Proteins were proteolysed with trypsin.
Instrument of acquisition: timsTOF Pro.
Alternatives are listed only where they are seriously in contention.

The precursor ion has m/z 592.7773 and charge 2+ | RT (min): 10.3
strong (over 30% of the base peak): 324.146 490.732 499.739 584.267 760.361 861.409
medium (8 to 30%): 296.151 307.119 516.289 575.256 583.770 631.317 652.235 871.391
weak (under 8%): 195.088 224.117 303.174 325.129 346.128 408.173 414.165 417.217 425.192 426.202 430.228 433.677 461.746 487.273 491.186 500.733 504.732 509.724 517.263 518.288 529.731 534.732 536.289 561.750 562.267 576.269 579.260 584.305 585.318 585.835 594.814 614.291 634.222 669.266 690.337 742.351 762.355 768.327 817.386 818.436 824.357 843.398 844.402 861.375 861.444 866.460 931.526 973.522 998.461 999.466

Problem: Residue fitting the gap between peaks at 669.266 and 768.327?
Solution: The gap is 99.061, which matches valine (V), residue mass 99.068.

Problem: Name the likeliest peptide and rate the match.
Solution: WHTEDVNQR, 0.99

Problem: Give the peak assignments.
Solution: 303.174 y2; 417.217 y3; 516.289 y4; 631.317 y5; 760.361 y6; 861.409 y7; 998.461 y8; 499.739 y8++; 324.146 b2; 425.192 b3; 669.266 b5; 768.327 b6; 614.291 y5-NH3; 742.351 y6-H2O; 843.398 y7-H2O; 490.732 y8-H2O++; 296.151 a2; 583.770 precursor-H2O++; 584.267 precursor-NH3++; 844.402 y7-H2O M+1

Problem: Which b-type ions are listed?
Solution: b2, b3, b5 and b6.

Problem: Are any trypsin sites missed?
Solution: Missed cleavages: none.